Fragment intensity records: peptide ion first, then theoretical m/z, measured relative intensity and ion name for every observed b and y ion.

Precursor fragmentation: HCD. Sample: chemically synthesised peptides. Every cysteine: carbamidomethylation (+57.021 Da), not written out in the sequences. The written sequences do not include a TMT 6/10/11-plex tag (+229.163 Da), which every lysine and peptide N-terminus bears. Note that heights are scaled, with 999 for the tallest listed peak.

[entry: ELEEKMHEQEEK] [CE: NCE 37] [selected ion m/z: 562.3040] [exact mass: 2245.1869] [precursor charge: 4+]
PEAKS
891.4621: 130 (y5)
762.4195: 230 (y4)
742.8946: 160 (b8 2+)
730.3821: 70 (b4)
678.3733: 280 (b7 2+)
634.3609: 350 (y3)
624.3134: 30 (b11 3+)
609.8439: 999 (b6 2+)
601.3395: 100 (b3)
581.2992: 90 (b10 3+)
544.3236: 440 (b5 2+)
538.2850: 190 (b9 3+)
514.7642: 40 (y6 2+)
505.3183: 310 (y2)
495.5988: 220 (b8 3+)
472.2969: 50 (b2)
452.5846: 170 (b7 3+)
376.2757: 519 (y1)
359.2128: 50 (b1)
END

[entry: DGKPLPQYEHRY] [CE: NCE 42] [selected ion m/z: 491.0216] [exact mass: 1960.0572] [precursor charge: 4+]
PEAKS
992.4584: 30 (y7)
895.4057: 40 (y6)
767.3471: 130 (y5)
759.4765: 10 (b3)
604.2838: 130 (y4)
597.8660: 40 (b7 2+)
485.3103: 450 (b5 2+)
475.2412: 200 (y3)
428.7683: 110 (b4 2+)
402.2186: 40 (b2)
380.2419: 999 (b3 2+)
345.1971: 50 (b1)
338.1823: 40 (y2)
238.1242: 20 (y3 2+)
END

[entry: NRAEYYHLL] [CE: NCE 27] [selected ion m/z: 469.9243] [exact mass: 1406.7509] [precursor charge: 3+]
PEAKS
1026.5206: 40 (b6)
638.8354: 40 (b8 2+)
582.2934: 999 (b7 2+)
513.7639: 370 (b6 2+)
432.2323: 190 (b5 2+)
350.7006: 20 (b4 2+)
245.1860: 90 (y2)
132.1019: 20 (y1)
END

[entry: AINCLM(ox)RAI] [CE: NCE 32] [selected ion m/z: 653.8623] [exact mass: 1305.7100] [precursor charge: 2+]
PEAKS
1006.5172: 218 (y8)
893.4332: 356 (y7)
801.4490: 976 (b5)
779.3903: 161 (y6)
688.3650: 597 (b4)
588.3149: 436 (b8 2+)
552.7964: 655 (b7 2+)
528.3343: 310 (b3)
414.2914: 609 (b2)
359.2401: 207 (y3)
301.2073: 999 (b1)
203.1390: 253 (y2)
132.1019: 92 (y1)
END